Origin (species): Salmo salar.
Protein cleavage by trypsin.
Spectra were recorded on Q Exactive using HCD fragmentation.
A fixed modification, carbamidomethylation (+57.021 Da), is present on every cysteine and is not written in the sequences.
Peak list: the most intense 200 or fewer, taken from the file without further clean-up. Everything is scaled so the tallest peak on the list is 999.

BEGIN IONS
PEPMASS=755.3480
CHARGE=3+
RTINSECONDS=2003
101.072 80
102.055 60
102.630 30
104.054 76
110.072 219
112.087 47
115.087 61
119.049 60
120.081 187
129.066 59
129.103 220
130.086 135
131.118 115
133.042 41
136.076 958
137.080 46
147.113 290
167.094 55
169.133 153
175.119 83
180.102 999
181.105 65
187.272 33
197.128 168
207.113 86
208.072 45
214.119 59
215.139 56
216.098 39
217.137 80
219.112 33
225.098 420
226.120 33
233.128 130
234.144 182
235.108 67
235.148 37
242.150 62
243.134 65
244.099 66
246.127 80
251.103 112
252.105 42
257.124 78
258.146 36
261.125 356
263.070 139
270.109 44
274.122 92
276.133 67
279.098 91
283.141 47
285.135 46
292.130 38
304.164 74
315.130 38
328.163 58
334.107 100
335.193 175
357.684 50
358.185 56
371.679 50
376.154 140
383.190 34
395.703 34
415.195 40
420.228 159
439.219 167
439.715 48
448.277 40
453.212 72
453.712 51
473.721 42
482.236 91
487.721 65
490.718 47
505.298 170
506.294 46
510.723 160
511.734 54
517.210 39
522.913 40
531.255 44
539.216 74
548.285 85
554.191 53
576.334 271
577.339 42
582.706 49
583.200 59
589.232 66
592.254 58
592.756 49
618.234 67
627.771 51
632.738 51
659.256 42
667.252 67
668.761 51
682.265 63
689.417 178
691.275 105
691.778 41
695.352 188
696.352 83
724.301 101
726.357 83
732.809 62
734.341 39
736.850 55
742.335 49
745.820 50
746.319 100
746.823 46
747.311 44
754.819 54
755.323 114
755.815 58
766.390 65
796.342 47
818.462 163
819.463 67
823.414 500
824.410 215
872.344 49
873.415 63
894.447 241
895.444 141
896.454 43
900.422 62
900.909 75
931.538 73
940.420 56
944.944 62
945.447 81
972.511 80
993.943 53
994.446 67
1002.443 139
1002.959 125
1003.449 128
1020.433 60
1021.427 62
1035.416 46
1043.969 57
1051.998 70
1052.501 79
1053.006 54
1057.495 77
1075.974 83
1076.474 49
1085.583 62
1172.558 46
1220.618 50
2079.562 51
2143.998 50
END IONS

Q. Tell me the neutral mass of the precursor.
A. 2263.022 Da, which is the difference m/z − 1.00728 multiplied by 3.

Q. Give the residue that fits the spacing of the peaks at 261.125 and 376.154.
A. The spacing comes out at 115.029. That corresponds to aspartate (D), residue mass 115.027.

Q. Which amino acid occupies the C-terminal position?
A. Lysine, i.e. K.

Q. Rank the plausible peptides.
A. IM[Oxidation]DAQMSHNCEIEIAGLTSK
How sure: 99%
Runners-up: nothing close

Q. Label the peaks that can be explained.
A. Imm-Q at 101.072 | Imm-E at 102.055 | Imm-M at 104.054 | Imm-H at 110.072 | y1-H2O at 129.103 | y1-NH3 at 130.086 | Imm-C(cam) at 133.042 | y1 at 147.113 | b2-CH4SO at 197.128 | a2 at 233.128 | y2 at 234.144 | y2 isotope at 235.148 | internal IAG at 242.150 | b2 at 261.125 | internal DAQ at 315.130 | internal M[Oxidation]DA at 334.107 | y3 at 335.193 | b3 at 376.154 | b4-CH4SO at 383.190 | y4 at 448.277 | y5 at 505.298 | internal NCEI at 517.210 | y6 at 576.334 | y6 isotope at 577.339 | b11++ at 667.252 | y7 at 689.417 | y8 at 818.462 | y8 isotope at 819.463 | y16-H2O++ at 900.422 | y16-NH3++ at 900.909 | y9 at 931.538 | y17++ at 944.944 | y17++ isotope at 945.447 | y18-NH3++ at 993.943 | y18-NH3++ isotope at 994.446 | y19++ at 1075.974 | y19++ isotope at 1076.474 | y11 at 1220.618